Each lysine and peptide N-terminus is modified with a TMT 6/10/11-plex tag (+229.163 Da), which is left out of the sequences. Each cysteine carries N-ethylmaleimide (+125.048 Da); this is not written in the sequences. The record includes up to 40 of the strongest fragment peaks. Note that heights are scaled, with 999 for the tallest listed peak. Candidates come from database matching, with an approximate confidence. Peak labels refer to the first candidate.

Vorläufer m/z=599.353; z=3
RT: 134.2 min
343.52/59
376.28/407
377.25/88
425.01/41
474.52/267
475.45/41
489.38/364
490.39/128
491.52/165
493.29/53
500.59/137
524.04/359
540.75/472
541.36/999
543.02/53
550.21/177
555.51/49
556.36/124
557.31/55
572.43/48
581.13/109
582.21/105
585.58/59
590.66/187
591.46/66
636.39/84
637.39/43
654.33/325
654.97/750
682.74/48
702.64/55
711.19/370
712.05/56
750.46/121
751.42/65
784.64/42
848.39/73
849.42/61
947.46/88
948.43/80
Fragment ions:
376.28 y1 +K
489.38 y2 +L
636.39 y3 +F
750.46 y4 +N
848.39 b5
947.46 b6 +V
474.52 b6 2+
524.04 b7 2+ +V
581.13 b8 2+ +N
654.33 b9 2+ +F
711.19 b10 2+ +L
377.25 y1 isotope
490.39 y2 isotope
637.39 y3 isotope
751.42 y4 isotope
ID: NDFLEVVNFLK
Match confidence: high, 99%
Runners-up: none close
Molecular formula: C79[13C]8H136N16[15N]2O22; Residues whose order the peaks leave open: N1-E5

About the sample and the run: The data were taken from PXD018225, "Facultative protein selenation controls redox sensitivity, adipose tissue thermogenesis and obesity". Species of origin: Mus musculus. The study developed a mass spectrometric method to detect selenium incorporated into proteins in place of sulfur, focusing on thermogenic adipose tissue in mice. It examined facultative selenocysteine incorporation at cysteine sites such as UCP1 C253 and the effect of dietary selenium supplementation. Digestion of the proteins employed trypsin. How were the spectra acquired? On LTQ Orbitrap Velos, using CID. Fragment masses are of low resolution, good to about 0.5 m/z.